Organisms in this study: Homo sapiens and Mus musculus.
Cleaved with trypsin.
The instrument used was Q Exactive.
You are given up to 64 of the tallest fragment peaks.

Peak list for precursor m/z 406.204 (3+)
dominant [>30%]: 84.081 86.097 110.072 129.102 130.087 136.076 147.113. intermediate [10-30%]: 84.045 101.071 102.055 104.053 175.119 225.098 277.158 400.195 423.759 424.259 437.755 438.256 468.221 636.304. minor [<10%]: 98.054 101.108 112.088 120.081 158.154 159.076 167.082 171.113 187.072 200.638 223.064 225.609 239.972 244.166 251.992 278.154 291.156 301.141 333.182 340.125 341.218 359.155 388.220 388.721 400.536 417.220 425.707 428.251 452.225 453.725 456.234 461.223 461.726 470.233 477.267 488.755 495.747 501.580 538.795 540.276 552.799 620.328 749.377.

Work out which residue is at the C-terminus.
Residue: lysine (K).

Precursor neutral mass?
(m/z − 1.00728) × 3 = 1215.590 Da.

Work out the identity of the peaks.
147.113 is y1 +K, 278.154 is y2 +M, 636.304 is y6, 540.276 is y10^2+, 225.098 is b2 +HS, 340.125 is b3 +D, 468.221 is b4 +K, 291.156 is b5^2+ +I, 470.233 is b9^2+, 129.102 is y1-18, 130.087 is y1-17, 225.609 is b4-18^2+, 425.707 is b8-18^2+, 461.223 is b9-18^2+, 359.155 is internal GETA, 428.251 is internal KIGE, 84.045 is imm E-18, 84.081 is imm K-17, 86.097 is imm L/I, 101.108 is imm K, 102.055 is imm E, 104.053 is imm M, 110.072 is imm H, 461.726 is b9-18^2+ isotope

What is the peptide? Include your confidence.
HSDKIGETAMK, probability 0.99

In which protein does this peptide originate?
Exocyst complex component 6 (EXOC6, Q8TAG9, Homo sapiens), residues 210 to 220 (shared; other genes: 2).